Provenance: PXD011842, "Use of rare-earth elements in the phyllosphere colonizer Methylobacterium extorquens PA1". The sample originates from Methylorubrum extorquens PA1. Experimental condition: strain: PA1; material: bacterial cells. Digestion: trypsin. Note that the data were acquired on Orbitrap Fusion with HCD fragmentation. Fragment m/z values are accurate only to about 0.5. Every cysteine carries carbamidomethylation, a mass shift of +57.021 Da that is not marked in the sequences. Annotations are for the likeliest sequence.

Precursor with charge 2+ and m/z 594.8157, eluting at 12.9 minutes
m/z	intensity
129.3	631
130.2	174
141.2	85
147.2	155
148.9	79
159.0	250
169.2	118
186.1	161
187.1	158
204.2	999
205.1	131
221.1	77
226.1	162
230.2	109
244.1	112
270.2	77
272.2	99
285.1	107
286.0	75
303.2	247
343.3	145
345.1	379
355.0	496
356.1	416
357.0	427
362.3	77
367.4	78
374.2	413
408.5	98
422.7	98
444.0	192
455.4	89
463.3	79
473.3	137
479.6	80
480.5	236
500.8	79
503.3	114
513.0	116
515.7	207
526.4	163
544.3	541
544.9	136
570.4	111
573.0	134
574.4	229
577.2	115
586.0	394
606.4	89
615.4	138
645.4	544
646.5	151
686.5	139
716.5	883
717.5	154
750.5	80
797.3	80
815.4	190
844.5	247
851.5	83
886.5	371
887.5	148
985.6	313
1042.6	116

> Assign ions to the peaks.
147.2	y1
204.2	y2
303.2	y3
374.2	y4
503.3	y5
574.4	y6
645.4	y7
716.5	y8
844.5	y9
422.7	y9++
480.5	y10++
515.7	y11++
159.0	b2
230.2	b3
345.1	b4
473.3	b5
544.3	b6
615.4	b7
686.5	b8
815.4	b9
886.5	b10
444.0	b10++
985.6	b11
1042.6	b12
129.3	y1-H2O
186.1	y2-H2O
141.2	b2-H2O
455.4	b5-H2O
526.4	b6-H2O
797.3	b9-H2O
586.0	prec-H2O++
646.5	y7 13C
717.5	y8 13C
887.5	b10 13C

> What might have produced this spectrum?
TGADKAAAEAVGK, secure, 99%

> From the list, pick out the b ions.
b2, b3, b4, b5, b6, b7, b8, b9, b10, b11 and b12.

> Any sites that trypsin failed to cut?
Missed cleavages: 1; C-terminal to K5.

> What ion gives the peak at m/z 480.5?
Identity of m/z 480.5: y10++ - the last 10 residues (DKAAAEAVGK), charge 2+.